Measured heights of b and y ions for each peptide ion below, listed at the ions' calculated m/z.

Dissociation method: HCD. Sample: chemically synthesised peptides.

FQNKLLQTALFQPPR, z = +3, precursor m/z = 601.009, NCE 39
m/z: 369.22; intensity: 999; id: y3
m/z: 644.35; intensity: 979; id: y5
m/z: 757.44; intensity: 789; id: y6
m/z: 276.13; intensity: 450; id: b2
m/z: 497.28; intensity: 420; id: y4
m/z: 828.47; intensity: 380; id: y7
m/z: 929.52; intensity: 360; id: y8
m/z: 175.12; intensity: 350; id: y1
m/z: 631.36; intensity: 190; id: b5
m/z: 272.17; intensity: 150; id: y2
m/z: 744.44; intensity: 110; id: b6
m/z: 1057.58; intensity: 110; id: y9
m/z: 390.18; intensity: 90; id: b3
m/z: 518.27; intensity: 80; id: b4
m/z: 1170.66; intensity: 80; id: y10
m/z: 872.50; intensity: 40; id: b7
m/z: 1283.75; intensity: 40; id: y11
m/z: 185.12; intensity: 30; id: y3^2+
m/z: 372.72; intensity: 30; id: b6^2+
m/z: 487.28; intensity: 30; id: b8^2+
m/z: 1044.58; intensity: 30; id: b9
m/z: 436.75; intensity: 20; id: b7^2+
m/z: 827.48; intensity: 10; id: y14^2+

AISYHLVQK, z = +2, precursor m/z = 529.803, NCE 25
m/z: 874.48; intensity: 999; id: y7
m/z: 437.74; intensity: 699; id: y7^2+
m/z: 185.13; intensity: 350; id: b2
m/z: 624.38; intensity: 200; id: y5
m/z: 494.28; intensity: 150; id: y8^2+
m/z: 912.49; intensity: 140; id: b8
m/z: 147.11; intensity: 130; id: y1
m/z: 787.45; intensity: 130; id: y6
m/z: 784.44; intensity: 120; id: b7
m/z: 487.32; intensity: 100; id: y4
m/z: 272.16; intensity: 90; id: b3
m/z: 275.17; intensity: 90; id: y2
m/z: 685.37; intensity: 90; id: b6
m/z: 374.24; intensity: 80; id: y3
m/z: 572.28; intensity: 60; id: b5
m/z: 394.23; intensity: 40; id: y6^2+
m/z: 312.70; intensity: 10; id: y5^2+

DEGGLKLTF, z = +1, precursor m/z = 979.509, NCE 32
m/z: 359.12; intensity: 999; id: b4
m/z: 713.38; intensity: 739; id: b7
m/z: 472.20; intensity: 390; id: b5
m/z: 508.31; intensity: 310; id: y4
m/z: 814.43; intensity: 210; id: b8
m/z: 245.08; intensity: 150; id: b2
m/z: 302.10; intensity: 100; id: b3
m/z: 600.30; intensity: 80; id: b6
m/z: 267.13; intensity: 50; id: y2
m/z: 735.44; intensity: 40; id: y7
m/z: 864.48; intensity: 40; id: y8

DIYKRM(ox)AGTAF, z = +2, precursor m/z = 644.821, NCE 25
m/z: 562.28; intensity: 999; id: b10^2+
m/z: 530.77; intensity: 849; id: y9^2+
m/z: 587.31; intensity: 609; id: y10^2+
m/z: 526.76; intensity: 400; id: b9^2+
m/z: 229.12; intensity: 310; id: b2
m/z: 769.37; intensity: 240; id: y7
m/z: 1060.52; intensity: 200; id: y9
m/z: 166.09; intensity: 190; id: y1
m/z: 237.12; intensity: 180; id: y2
m/z: 897.46; intensity: 170; id: y8
m/z: 449.23; intensity: 120; id: y8^2+
m/z: 894.45; intensity: 120; id: b7
m/z: 392.18; intensity: 90; id: b3
m/z: 951.47; intensity: 80; id: b8
m/z: 338.17; intensity: 70; id: y3
m/z: 676.38; intensity: 70; id: b5
m/z: 476.24; intensity: 60; id: b8^2+
m/z: 1123.56; intensity: 60; id: b10
m/z: 447.73; intensity: 50; id: b7^2+
m/z: 823.41; intensity: 50; id: b6
m/z: 395.19; intensity: 40; id: y4
m/z: 1052.52; intensity: 40; id: b9
m/z: 520.28; intensity: 30; id: b4

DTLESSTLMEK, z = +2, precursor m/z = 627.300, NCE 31
m/z: 795.39; intensity: 999; id: y7
m/z: 924.43; intensity: 919; id: y8
m/z: 217.08; intensity: 410; id: b2
m/z: 1037.52; intensity: 400; id: y9
m/z: 147.11; intensity: 270; id: y1
m/z: 708.36; intensity: 220; id: y6
m/z: 621.33; intensity: 130; id: y5
m/z: 276.16; intensity: 120; id: y2
m/z: 330.17; intensity: 120; id: b3
m/z: 520.28; intensity: 110; id: y4
m/z: 459.21; intensity: 60; id: b4
m/z: 519.26; intensity: 30; id: y9^2+
m/z: 847.40; intensity: 30; id: b8

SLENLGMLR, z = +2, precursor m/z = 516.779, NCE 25
m/z: 832.43; intensity: 999; id: y7
m/z: 476.26; intensity: 989; id: y4
m/z: 201.12; intensity: 669; id: b2
m/z: 703.39; intensity: 539; id: y6
m/z: 589.35; intensity: 230; id: y5
m/z: 288.20; intensity: 140; id: y2
m/z: 557.29; intensity: 130; id: b5
m/z: 330.17; intensity: 120; id: b3
m/z: 175.12; intensity: 110; id: y1
m/z: 444.21; intensity: 110; id: b4
m/z: 419.24; intensity: 90; id: y3
m/z: 416.72; intensity: 70; id: y7^2+
m/z: 473.26; intensity: 40; id: y8^2+
m/z: 295.18; intensity: 10; id: y5^2+
m/z: 352.20; intensity: 10; id: y6^2+
m/z: 614.31; intensity: 10; id: b6

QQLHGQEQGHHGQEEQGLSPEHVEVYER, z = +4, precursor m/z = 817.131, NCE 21
m/z: 579.28; intensity: 999; id: y9^2+
m/z: 920.42; intensity: 745; id: y24^3+
m/z: 708.33; intensity: 731; id: y18^3+
m/z: 824.71; intensity: 447; id: b22^3+
m/z: 622.80; intensity: 432; id: y10^2+
m/z: 695.34; intensity: 418; id: y5
m/z: 993.46; intensity: 418; id: y17^2+
m/z: 794.40; intensity: 388; id: y6
m/z: 966.10; intensity: 388; id: y25^3+
m/z: 1003.80; intensity: 388; id: y26^3+
m/z: 466.24; intensity: 343; id: y7^2+
m/z: 1046.49; intensity: 328; id: y27^3+
m/z: 257.12; intensity: 313; id: b2
m/z: 773.02; intensity: 268; id: y20^3+
m/z: 815.71; intensity: 268; id: y21^3+
m/z: 857.73; intensity: 268; id: b23^3+
m/z: 640.80; intensity: 253; id: b11^2+
m/z: 703.65; intensity: 224; id: b19^3+
m/z: 1054.98; intensity: 224; id: b19^2+
m/z: 1157.56; intensity: 224; id: y9
m/z: 175.12; intensity: 164; id: y1
m/z: 900.74; intensity: 164; id: b24^3+
m/z: 931.46; intensity: 164; id: y7
m/z: 1011.46; intensity: 164; id: b18^2+
m/z: 674.64; intensity: 149; id: b18^3+
m/z: 901.41; intensity: 149; id: y23^3+
m/z: 507.27; intensity: 134; id: b4
m/z: 821.39; intensity: 134; id: b7
m/z: 858.72; intensity: 134; id: y22^3+
m/z: 933.77; intensity: 134; id: b25^3+
m/z: 566.29; intensity: 119; id: y4
m/z: 707.85; intensity: 119; id: y12^2+
m/z: 836.40; intensity: 119; id: y14^2+
m/z: 467.22; intensity: 104; id: y3
m/z: 779.02; intensity: 104; id: b21^3+
m/z: 370.21; intensity: 89; id: b3
m/z: 572.27; intensity: 89; id: b10^2+
m/z: 669.31; intensity: 89; id: b12^2+
m/z: 733.34; intensity: 89; id: b13^2+
m/z: 736.01; intensity: 89; id: b20^3+
m/z: 754.02; intensity: 89; id: y19^3+
m/z: 954.92; intensity: 89; id: b17^2+
m/z: 771.88; intensity: 75; id: y13^2+

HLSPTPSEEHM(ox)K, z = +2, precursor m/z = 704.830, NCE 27
m/z: 251.15; intensity: 999; id: b2
m/z: 1158.51; intensity: 799; id: y10
m/z: 1071.48; intensity: 420; id: y9
m/z: 338.18; intensity: 380; id: b3
m/z: 873.38; intensity: 130; id: y7
m/z: 631.78; intensity: 110; id: b11^2+
m/z: 294.15; intensity: 80; id: y2
m/z: 1271.59; intensity: 80; id: y11
m/z: 1115.51; intensity: 70; id: b10
m/z: 536.28; intensity: 60; id: b5
m/z: 558.26; intensity: 60; id: b10^2+
m/z: 579.76; intensity: 50; id: y10^2+
m/z: 636.30; intensity: 50; id: y11^2+
m/z: 974.42; intensity: 40; id: y8

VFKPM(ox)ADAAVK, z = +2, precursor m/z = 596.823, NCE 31
m/z: 818.41; intensity: 999; id: y8
m/z: 473.75; intensity: 480; id: y9^2+
m/z: 147.11; intensity: 220; id: y1
m/z: 409.71; intensity: 170; id: y8^2+
m/z: 388.26; intensity: 140; id: y4
m/z: 947.47; intensity: 140; id: b9
m/z: 946.50; intensity: 130; id: y9
m/z: 247.14; intensity: 110; id: b2
m/z: 547.29; intensity: 100; id: y10^2+
m/z: 246.18; intensity: 70; id: y2
m/z: 574.32; intensity: 50; id: y6
m/z: 721.35; intensity: 40; id: y7
m/z: 805.39; intensity: 40; id: b7
m/z: 876.43; intensity: 40; id: b8
m/z: 1046.53; intensity: 40; id: b10
m/z: 317.22; intensity: 30; id: y3
m/z: 503.28; intensity: 30; id: y5
m/z: 375.24; intensity: 20; id: b3